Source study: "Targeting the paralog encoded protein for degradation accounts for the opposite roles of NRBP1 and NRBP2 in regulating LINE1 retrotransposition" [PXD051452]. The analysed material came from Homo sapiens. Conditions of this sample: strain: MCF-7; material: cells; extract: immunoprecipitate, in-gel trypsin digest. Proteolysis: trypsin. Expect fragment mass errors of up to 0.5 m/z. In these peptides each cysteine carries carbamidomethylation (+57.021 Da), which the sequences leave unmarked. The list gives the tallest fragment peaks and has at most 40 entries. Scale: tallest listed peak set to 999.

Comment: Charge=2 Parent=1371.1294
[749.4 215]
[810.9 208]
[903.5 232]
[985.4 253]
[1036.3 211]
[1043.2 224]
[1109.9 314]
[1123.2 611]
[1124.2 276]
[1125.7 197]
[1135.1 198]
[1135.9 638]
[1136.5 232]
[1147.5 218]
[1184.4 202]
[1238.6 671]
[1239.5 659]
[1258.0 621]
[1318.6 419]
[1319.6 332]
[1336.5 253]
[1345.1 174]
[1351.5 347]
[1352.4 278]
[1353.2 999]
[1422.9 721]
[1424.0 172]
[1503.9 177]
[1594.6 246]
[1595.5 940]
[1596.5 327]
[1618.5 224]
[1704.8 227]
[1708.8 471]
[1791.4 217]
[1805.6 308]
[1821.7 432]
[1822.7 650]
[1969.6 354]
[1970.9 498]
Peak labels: 1036.3 [y9], 1123.2 [y10], 1238.6 [y11], 1351.5 [y12], 1594.6 [y15], 1822.7 [y17], 1969.6 [y18], 985.4 [y18²⁺], 1043.2 [y19²⁺], 1135.9 [y21²⁺], 1258.0 [y23²⁺], 1147.5 [b10], 1618.5 [b15], 1184.4 [y22-H2O²⁺], 1124.2 [y10 13C], 1239.5 [y11 13C], 1352.4 [y12 13C]
Proposed peptides:
#1 LLEDGEDFN(deam)LGDALDSSNSMQTIQK: 70%
Observed mass: 2740.244 Da